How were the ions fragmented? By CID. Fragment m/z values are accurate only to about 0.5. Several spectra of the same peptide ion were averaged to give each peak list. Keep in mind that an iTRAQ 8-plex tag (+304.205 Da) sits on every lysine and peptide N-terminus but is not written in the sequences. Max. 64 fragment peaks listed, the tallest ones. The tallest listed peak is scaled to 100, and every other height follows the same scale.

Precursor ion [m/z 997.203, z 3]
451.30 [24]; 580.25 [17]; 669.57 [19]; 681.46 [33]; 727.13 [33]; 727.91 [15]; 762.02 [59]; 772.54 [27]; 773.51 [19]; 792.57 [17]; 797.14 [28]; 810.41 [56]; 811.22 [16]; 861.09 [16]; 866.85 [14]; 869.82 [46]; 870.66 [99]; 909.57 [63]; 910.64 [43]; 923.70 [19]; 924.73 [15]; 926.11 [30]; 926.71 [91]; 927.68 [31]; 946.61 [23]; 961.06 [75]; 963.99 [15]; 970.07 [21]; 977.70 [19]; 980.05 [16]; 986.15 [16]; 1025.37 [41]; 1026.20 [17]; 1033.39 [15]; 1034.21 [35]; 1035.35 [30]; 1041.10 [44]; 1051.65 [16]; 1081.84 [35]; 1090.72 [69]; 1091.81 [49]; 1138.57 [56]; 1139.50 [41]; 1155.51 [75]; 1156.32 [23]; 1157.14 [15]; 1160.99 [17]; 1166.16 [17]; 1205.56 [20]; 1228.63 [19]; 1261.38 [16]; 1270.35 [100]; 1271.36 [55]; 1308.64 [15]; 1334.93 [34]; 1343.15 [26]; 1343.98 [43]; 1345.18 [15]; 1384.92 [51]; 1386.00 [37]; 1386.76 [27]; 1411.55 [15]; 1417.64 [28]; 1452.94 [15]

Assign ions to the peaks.
b20++ at 1270.35, b14++ at 926.71, b18++ at 1155.51, b17++ at 1090.72, b5+ at 909.57, y4+ at 810.41, y7+ at 1138.57, b13++ at 869.82, y16++ at 1041.10, b5+ isotope at 910.64, y7+ isotope at 1139.50, b16++ at 1034.21, b10++ at 727.13, y3+ at 681.46, b12-H2O++ at 797.14, b4+ at 772.54, y1+ at 451.30, b15++ at 970.07, b19++ or b8-NH3+ at 1205.56, b9++ at 669.57, y5+ at 923.70, y2+ at 580.25, y18++ at 1166.16, b13-H2O++ at 861.09, y4+ isotope at 811.22, b20-H2O++ at 1261.38, y6+ at 1051.65, b10+ at 1452.94

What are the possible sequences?
QLLLHPESDDSAQLSQIETEK
Confidence: confident, 99%